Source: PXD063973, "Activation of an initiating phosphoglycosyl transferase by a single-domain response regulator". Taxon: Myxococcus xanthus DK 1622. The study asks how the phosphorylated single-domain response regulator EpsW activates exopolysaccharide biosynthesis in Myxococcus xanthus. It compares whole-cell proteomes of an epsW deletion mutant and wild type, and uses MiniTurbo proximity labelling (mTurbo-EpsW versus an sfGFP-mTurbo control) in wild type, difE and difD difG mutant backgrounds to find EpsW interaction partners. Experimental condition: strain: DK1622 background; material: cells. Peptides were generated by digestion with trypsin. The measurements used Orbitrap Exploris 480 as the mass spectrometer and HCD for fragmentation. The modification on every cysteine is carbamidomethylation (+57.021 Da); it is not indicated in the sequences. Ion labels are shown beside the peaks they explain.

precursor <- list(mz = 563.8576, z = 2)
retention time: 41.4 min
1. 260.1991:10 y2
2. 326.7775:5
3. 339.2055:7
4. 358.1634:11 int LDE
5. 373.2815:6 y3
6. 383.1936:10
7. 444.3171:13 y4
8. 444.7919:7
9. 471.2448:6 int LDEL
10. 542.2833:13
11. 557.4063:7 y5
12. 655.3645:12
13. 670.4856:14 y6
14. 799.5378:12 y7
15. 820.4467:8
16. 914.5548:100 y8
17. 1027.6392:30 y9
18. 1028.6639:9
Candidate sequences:
1. VLDELLALLK - near certain
Mods: none
Molecular formula: C53H95N11O15
Calculated monoisotopic mass: 1125.7009 Da
Error: -0.2 ppm
Bonds covered: 8 of 9
Measured neutral mass: 1125.701 Da
Stretches of unproven order: L9-K10